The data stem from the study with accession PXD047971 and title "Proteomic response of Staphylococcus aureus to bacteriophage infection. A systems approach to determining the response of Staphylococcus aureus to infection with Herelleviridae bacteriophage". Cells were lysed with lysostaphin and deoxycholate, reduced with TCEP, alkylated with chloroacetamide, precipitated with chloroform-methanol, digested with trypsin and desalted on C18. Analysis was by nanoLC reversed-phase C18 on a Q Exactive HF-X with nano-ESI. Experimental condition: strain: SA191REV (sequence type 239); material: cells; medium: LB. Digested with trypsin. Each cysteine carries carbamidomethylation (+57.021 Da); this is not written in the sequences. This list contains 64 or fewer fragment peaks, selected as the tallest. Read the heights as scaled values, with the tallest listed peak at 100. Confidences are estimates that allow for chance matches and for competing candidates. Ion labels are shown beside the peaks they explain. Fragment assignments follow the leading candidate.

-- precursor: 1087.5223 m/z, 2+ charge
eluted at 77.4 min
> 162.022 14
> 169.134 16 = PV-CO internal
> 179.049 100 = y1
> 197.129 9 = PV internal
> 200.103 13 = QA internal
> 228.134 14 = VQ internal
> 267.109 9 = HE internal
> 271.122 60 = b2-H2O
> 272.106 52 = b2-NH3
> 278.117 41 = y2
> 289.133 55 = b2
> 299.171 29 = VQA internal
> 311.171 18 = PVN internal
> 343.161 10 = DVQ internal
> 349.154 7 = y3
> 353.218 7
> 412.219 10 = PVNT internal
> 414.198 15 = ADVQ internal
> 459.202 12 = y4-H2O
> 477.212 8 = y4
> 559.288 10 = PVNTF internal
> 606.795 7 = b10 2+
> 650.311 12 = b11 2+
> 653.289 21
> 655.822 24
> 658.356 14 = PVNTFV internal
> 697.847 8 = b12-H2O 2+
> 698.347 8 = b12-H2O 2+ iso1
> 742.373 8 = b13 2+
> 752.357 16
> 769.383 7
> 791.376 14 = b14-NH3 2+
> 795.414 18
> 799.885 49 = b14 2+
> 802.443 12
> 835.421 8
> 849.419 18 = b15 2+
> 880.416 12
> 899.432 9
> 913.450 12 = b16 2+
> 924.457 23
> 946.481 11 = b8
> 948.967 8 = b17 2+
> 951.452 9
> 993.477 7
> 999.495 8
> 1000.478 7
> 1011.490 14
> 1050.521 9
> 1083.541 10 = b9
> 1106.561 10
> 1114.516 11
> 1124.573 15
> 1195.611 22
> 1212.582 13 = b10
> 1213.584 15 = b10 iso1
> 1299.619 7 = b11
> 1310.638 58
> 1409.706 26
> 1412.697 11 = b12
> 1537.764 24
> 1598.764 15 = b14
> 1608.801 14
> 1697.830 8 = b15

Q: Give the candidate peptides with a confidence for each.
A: CKPVNTFVHESLADVQAVC, probability 99%

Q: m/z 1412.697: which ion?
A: The ion at m/z 1412.697 is b12, corresponding to the first 12 residues (CKPVNTFVHESL), charge 1+.

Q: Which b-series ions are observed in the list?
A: b2, b8, b9, b10, b11, b12, b13, b14, b15, b16 and b17.